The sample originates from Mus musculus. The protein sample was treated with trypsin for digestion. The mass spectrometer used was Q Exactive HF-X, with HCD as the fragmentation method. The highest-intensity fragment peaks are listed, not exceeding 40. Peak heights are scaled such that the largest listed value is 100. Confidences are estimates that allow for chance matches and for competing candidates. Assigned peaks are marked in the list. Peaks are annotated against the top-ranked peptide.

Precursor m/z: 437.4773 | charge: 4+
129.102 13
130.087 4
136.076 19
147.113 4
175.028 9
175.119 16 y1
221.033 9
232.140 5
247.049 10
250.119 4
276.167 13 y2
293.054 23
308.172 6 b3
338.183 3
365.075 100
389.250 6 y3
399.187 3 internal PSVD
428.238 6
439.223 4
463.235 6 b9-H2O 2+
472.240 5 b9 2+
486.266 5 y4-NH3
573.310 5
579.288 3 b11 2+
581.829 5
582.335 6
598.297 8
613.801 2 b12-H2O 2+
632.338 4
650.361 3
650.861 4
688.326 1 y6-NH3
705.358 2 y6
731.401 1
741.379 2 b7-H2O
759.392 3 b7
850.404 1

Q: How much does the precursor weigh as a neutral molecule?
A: That works out to 1745.880 Da: (m/z − 1.00728) × 4.

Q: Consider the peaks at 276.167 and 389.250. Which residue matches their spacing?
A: That is a gap of 113.083, so it matches leucine or isoleucine (L/I) (residue mass 113.084).

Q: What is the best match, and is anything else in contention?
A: GLHVQSHPSVDSNLTR, probability 0.99

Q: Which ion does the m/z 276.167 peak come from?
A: The ion y2 gives the peak at m/z 276.167; it corresponds to the last 2 residues (TR), charge 1+.